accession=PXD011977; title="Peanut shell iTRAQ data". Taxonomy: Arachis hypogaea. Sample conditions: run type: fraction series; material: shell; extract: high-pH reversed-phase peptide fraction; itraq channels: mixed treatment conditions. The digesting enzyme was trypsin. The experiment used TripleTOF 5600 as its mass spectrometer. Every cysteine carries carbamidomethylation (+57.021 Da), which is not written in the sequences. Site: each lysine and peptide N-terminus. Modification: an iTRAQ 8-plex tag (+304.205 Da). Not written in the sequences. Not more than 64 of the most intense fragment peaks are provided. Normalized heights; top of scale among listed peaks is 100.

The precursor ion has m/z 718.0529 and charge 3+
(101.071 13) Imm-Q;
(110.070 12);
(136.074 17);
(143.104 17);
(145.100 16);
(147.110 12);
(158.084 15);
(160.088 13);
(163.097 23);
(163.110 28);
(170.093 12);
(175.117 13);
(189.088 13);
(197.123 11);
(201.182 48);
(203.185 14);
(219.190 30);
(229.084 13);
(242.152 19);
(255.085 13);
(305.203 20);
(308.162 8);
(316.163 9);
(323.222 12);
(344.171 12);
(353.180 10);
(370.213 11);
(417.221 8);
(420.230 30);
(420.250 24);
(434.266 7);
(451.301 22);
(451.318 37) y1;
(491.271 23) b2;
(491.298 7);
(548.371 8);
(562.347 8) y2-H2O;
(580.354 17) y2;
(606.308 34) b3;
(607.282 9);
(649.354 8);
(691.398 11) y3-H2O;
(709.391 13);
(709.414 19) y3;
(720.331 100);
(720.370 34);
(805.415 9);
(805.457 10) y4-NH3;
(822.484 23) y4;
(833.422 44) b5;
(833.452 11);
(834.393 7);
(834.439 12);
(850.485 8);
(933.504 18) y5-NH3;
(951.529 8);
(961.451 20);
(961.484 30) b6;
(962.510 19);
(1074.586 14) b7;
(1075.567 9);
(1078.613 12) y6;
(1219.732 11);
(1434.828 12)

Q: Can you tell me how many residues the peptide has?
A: 13 residues long.

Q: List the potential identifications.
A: DADNLQLQQLEEK [confident]